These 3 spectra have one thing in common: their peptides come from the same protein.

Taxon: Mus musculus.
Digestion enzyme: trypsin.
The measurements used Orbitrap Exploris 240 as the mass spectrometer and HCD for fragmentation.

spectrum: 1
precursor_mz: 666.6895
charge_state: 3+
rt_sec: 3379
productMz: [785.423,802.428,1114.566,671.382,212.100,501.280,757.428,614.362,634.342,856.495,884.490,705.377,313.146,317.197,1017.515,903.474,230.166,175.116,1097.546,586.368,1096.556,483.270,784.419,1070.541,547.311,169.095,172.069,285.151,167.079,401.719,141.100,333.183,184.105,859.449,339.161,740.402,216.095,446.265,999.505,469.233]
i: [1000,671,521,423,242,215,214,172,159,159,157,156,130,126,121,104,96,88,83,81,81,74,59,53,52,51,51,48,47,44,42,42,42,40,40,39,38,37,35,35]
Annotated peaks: [(141.100, "internal-PA-CO"), (169.095, "internal-PA"), (172.069, "internal-GN"), (175.116, "y1"), (184.105, "internal-PN-CO"), (212.100, "internal-PN"), (216.095, "internal-NT"), (230.166, "intact tag"), (285.151, "internal-LGN"), (313.146, "internal-PNT"), (317.197, "b1"), (333.183, "y3"), (401.719, "y8++"), (446.265, "y4"), (469.233, "internal-PSLGN"), (483.270, "b3-H2O"), (501.280, "b3"), (547.311, "y5"), (586.368, "a4"), (614.362, "b4"), (634.342, "y6"), (671.382, "b5"), (705.377, "y7"), (757.428, "a6"), (784.419, "y8-H2O"), (785.423, "b6"), (802.428, "y8"), (856.495, "a7"), (884.490, "b7"), (903.474, "y9"), (999.505, "y10-H2O"), (1017.515, "y10"), (1096.556, "y11-H2O"), (1097.546, "y11-NH3"), (1114.566, "y11")]
Best candidate: [TMT6plex]-SPSLGNVPNTPASTISAR (confidence 99%)

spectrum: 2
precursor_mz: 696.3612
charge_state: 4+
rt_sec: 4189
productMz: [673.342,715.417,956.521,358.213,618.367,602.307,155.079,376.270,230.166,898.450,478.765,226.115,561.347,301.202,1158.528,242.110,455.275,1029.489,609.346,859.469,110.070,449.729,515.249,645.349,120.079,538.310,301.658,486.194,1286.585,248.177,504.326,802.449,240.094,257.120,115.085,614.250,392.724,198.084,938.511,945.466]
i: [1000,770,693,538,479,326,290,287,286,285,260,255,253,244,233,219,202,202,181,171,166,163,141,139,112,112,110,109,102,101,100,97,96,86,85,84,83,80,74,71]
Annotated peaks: [(155.079, "internal-PG"), (226.115, "internal-PQ"), (230.166, "intact tag"), (242.110, "internal-PGS"), (257.120, "internal-QQ"), (301.202, "b1"), (358.213, "y5++"), (376.270, "y1"), (392.724, "y6-H2O++"), (455.275, "b3"), (478.765, "y8++"), (486.194, "internal-PQME"), (504.326, "y2"), (538.310, "b4-CH4SO"), (561.347, "y3"), (602.307, "b4"), (609.346, "b5-CH4SO"), (614.250, "internal-PQMEQ"), (618.367, "y4"), (645.349, "a5"), (673.342, "b5"), (715.417, "y5"), (802.449, "y6"), (859.469, "y7"), (898.450, "b7"), (938.511, "y8-H2O"), (956.521, "y8"), (1029.489, "b8"), (1158.528, "b9"), (1286.585, "b10")]
Best candidate: [TMT6plex]-APGM[Oxidation]APQMEQQSLLVPGSPGGQK[TMT6plex] (confidence 99%)

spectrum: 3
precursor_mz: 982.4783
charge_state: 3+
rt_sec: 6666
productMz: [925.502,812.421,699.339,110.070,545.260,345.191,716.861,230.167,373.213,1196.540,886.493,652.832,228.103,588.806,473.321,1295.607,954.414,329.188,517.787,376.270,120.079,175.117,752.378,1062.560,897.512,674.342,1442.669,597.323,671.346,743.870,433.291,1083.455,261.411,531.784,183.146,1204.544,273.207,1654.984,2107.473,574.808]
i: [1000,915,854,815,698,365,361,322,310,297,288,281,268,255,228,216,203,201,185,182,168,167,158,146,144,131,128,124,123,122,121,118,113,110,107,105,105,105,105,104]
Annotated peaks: [(110.070, "imm(H)"), (120.079, "imm(F)"), (175.117, "y1"), (230.167, "intact tag"), (345.191, "b1"), (373.213, "y3"), (531.784, "b7++"), (545.260, "y5"), (588.806, "b8++"), (652.832, "b9++"), (671.346, "a4"), (699.339, "b4"), (716.861, "b10++"), (743.870, "b11-NH3++"), (752.378, "b11++"), (812.421, "b5"), (897.512, "a6"), (925.502, "b6"), (954.414, "y8"), (1062.560, "b7"), (1083.455, "y9"), (1196.540, "y10"), (1295.607, "y11"), (1442.669, "y12")]
Best candidate: [TMT6plex]-DPQELLHNQQAFVIEFFDGDTPR (confidence 99%)

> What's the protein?
Centrosomal protein of 170 kDa protein B (Cep170b, Q80U49).